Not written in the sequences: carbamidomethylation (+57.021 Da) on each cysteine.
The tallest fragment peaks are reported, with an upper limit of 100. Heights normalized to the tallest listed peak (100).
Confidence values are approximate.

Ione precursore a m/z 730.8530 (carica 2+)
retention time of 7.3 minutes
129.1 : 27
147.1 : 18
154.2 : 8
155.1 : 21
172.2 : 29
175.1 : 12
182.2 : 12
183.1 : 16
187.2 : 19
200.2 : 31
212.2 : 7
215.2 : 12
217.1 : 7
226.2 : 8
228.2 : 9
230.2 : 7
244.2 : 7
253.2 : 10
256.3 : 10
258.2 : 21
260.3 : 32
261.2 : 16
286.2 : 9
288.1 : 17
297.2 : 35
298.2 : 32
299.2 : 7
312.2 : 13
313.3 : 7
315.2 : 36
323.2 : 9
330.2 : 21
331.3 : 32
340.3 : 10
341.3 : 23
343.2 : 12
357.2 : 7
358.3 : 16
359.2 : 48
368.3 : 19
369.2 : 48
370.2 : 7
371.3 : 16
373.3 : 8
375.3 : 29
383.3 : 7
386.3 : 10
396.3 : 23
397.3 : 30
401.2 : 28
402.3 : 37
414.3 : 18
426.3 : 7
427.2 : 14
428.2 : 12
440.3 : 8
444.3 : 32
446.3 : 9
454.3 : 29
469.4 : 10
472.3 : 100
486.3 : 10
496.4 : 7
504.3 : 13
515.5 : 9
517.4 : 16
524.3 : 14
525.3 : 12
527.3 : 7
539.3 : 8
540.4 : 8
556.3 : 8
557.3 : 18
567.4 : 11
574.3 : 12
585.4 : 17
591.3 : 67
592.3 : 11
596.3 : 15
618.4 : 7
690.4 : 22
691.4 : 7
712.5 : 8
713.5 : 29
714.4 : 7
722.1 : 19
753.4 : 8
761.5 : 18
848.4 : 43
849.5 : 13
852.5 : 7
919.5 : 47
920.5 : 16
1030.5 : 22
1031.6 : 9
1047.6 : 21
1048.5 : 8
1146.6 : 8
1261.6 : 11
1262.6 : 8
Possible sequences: {"QADVQASAVSENNK": 0.99}
Calculated mass: 1459.6903 Da
Precursor mass error: +0.8 ppm
Protein: Cytochrome c peroxidase Ccp (ccp, P37197)
Protein positions: 36-49
Neutral mass: 1459.691 Da
Order not fixed by the main ion series: Q1-A2
Peak labels: y(5) 591.3 | y(9) 919.5 | y(8) 848.4 | b(3) 315.2 | b(3)-H2O 297.2 | b(2) 200.2 | b(4)-NH3 397.3 | y(3) 375.3 | a(2) 172.2 | y(1)-H2O 129.1 | b(4)-H2O 396.3 | y(10)-NH3 1030.5 | y(6) 690.4 | y(10) 1047.6 | precursor-H2O 2+ 722.1 | y(7) 761.5 | b(4) 414.3 | y(1) 147.1 | a(6) 585.4 | y(3)-NH3 358.3 | y(2) 261.2 | y(9) isotope 920.5 | b(2)-NH3 183.1 | b(6)-NH3 596.3 | b(5)-H2O 524.3 | y(4) 504.3 | y(8) isotope 849.5 | b(2)-H2O 182.2 | y(12) 1261.6 | y(5) isotope 592.3 | a(4) 386.3 | y(10)-NH3 isotope 1031.6 | b(8)-H2O 753.4 | y(10) isotope 1048.5 | y(12) isotope 1262.6 | y(11) 1146.6 | b(9)-H2O 852.5 | y(6) isotope 691.4 | y(3)-H2O 357.2 | y(2)-NH3 244.2

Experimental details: Biological source: Escherichia coli. The proteins had been digested by trypsin. Precursors were fragmented using HCD; instrument: Orbitrap Fusion Lumos. MS2 resolution: low (0.5 m/z tolerance).